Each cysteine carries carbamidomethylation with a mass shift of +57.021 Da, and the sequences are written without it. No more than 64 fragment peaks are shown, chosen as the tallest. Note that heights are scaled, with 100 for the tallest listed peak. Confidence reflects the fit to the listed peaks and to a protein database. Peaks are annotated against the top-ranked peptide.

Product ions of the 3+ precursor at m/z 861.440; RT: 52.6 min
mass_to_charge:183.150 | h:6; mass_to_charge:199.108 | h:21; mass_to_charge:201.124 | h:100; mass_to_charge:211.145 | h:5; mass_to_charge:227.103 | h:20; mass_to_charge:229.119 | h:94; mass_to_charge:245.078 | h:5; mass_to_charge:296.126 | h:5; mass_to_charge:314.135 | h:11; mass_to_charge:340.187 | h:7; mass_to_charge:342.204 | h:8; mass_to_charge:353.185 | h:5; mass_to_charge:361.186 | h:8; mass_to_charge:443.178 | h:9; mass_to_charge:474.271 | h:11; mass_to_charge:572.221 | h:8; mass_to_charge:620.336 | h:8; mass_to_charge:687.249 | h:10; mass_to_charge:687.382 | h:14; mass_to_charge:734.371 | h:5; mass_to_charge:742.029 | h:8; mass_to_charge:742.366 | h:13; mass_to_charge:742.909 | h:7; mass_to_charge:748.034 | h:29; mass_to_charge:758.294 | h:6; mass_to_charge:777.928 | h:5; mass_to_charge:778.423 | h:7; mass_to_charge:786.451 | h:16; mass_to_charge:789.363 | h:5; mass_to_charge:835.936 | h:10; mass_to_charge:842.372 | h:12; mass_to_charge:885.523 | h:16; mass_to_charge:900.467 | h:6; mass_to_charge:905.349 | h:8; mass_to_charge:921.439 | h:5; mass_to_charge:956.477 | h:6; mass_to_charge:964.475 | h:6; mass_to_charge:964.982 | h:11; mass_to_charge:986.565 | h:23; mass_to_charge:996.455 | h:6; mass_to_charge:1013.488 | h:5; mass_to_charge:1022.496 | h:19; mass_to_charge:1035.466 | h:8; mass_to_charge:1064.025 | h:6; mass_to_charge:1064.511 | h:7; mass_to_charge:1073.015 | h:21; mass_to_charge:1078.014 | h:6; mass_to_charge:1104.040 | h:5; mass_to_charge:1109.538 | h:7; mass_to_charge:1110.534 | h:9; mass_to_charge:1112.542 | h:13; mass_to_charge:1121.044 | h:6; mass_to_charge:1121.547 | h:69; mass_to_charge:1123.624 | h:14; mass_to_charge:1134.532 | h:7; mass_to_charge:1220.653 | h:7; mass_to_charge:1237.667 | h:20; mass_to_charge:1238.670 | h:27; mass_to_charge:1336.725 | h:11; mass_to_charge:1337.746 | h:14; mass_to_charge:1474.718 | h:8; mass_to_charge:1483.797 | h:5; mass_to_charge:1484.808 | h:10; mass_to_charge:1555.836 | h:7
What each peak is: 361.186 y3, 474.271 y4, 687.382 y6, 786.451 y7, 885.523 y8, 986.565 y9, 1123.624 y10, 1238.670 y11, 1337.746 y12, 1484.808 y13, 742.909 y13++, 1555.836 y14, 778.423 y14++, 835.936 y15++, 900.467 y16++, 964.982 y17++, 1022.496 y18++, 1073.015 y19++, 1121.547 y20++, 748.034 y20+++, 1220.653 y11-H2O, 956.477 y17-NH3++, 1013.488 y18-H2O++, 1064.025 y19-H2O++, 1064.511 y19-NH3++, 1112.542 y20-H2O++, 296.126 int. PTD-H2O, 314.135 int. PTD, 572.221 int. PTDEE, 687.249 int. PTDEED
Peptide call: NLLPTDEEDAFVN(deam)HTVVNVLADR (90%)
Modifications: deamidation on N13
Monoisotopic mass: 2581.2660 Da
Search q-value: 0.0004
Order not shown by the fragments: N1-L3, N18-V19, A21-R23

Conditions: Protease: trypsin. Mass spectrometer used: Q Exactive HF.